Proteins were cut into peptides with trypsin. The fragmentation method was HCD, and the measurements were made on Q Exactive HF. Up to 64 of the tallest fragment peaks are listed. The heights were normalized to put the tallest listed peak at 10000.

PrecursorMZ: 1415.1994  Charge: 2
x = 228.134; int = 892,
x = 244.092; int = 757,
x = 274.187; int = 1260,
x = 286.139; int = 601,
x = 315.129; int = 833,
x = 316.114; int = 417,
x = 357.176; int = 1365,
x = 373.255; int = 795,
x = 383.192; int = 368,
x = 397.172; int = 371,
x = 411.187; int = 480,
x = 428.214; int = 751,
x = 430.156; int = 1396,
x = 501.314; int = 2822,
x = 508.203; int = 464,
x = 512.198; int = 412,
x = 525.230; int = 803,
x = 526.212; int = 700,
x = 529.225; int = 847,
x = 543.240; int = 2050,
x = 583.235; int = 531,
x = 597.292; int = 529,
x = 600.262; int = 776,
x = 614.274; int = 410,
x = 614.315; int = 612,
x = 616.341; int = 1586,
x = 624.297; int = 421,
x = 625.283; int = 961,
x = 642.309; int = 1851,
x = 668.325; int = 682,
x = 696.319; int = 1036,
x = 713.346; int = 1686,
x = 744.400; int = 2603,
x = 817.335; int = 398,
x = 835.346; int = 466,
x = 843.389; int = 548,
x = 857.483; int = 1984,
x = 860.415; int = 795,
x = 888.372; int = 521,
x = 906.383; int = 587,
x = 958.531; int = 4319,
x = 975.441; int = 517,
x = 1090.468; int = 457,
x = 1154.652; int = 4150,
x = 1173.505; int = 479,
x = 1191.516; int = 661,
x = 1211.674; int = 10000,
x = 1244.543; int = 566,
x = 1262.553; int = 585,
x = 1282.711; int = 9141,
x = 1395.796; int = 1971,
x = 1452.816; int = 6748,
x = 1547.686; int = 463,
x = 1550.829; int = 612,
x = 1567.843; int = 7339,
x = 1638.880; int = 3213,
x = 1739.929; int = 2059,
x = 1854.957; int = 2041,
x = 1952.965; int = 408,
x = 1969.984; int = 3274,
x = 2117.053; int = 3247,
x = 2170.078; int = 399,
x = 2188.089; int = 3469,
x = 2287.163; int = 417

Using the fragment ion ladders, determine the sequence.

The precursor sits at m/z 1415.1994 with charge 2+, so the neutral mass is 2828.384 Da.

The y-ion series, read from the C-terminus, with a start of 19.018 (water plus a proton):
y2 274.187: +255.169 = maybe R + V; order not shown
y3 373.255: +99.068 = V
y4 501.314: +128.059 = Q
y5 616.341: +115.027 = D
y6 744.400: +128.059 = Q
y7 857.483: +113.083 = L/I
y8 958.531: +101.048 = T
y10 1154.652: +196.121 = maybe P + V; order not shown
y11 1211.674: +57.022 = G
y12 1282.711: +71.037 = A
y13 1395.796: +113.085 = L/I
y14 1452.816: +57.020 = G
y15 1567.843: +115.027 = maybe D
y16 1638.880: +71.037 = A
y17 1739.929: +101.049 = T
y18 1854.957: +115.028 = D
y19 1969.984: +115.027 = D
y20 2117.053: +147.069 = F
y21 2188.089: +71.036 = A
y22 2287.163: +99.074 = V
Mass difference, last y ion to MH+: 542.23 = a gap (residues unknown)

The b ions, taken from the N-terminus, build up from a proton (1.007):
b2 228.134: +227.127 = maybe A + R, or L/I + N, or Q + V; order not shown
b3 357.176: +129.042 = E
b4 428.214: +71.038 = A
b5 543.240: +115.026 = D
b6 642.309: +99.069 = V
b7 713.346: +71.037 = A
b8 860.415: +147.069 = F
b9 975.441: +115.026 = D
b10 1090.468: +115.027 = D
b11 1191.516: +101.048 = T
b12 1262.553: +71.037 = A
b 1547.686: +285.133 = maybe E + R, or V + W; order not shown

Combined: [gap 227.127]EADVAFDDTA[gap 115.027]GLAG[gap 196.121]TLQDQV[gap 255.169]. These steps give only the mass of each gap. I and L are not distinguished.

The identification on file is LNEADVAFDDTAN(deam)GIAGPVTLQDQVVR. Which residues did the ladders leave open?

The gap of 227.127 is LN, calculated 227.127.
The gap of 115.027 is N(deam), calculated 115.027.
The gap of 196.121 is PV, calculated 196.121.
The gap of 255.169 is VR, calculated 255.170.
Peptide mass: 2828.383 Da (calculated).

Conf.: 98%
What each peak is: 228.134 -> b2, 244.092 -> int(NE), 274.187 -> y2, 286.139 -> int(ADV), 315.129 -> int(NEA), 316.114 -> int(EAD), 357.176 -> b3, 373.255 -> y3, 411.187 -> b4-NH3, 428.214 -> b4, 430.156 -> int(NEAD), 501.314 -> y4, 525.230 -> b5-H2O, 526.212 -> b5-NH3, 543.240 -> b5, 614.315 -> a6, 616.341 -> y5, 624.297 -> b6-H2O, 625.283 -> b6-NH3, 642.309 -> b6, 696.319 -> b7-NH3, 713.346 -> b7, 744.400 -> y6, 843.389 -> b8-NH3, 857.483 -> y7, 860.415 -> b8, 958.531 -> y8, 975.441 -> b9, 1090.468 -> b10, 1154.652 -> y10, 1173.505 -> b11-H2O, 1191.516 -> b11, 1211.674 -> y11, 1244.543 -> b12-H2O, 1262.553 -> b12, 1282.711 -> y12, 1395.796 -> y13, 1452.816 -> y14, 1547.686 -> b15, 1550.829 -> y15-NH3, 1567.843 -> y15, 1638.880 -> y16, 1739.929 -> y17, 1854.957 -> y18, 1952.965 -> y19-NH3, 1969.984 -> y19, 2117.053 -> y20, 2170.078 -> y21-H2O, 2188.089 -> y21, 2287.163 -> y22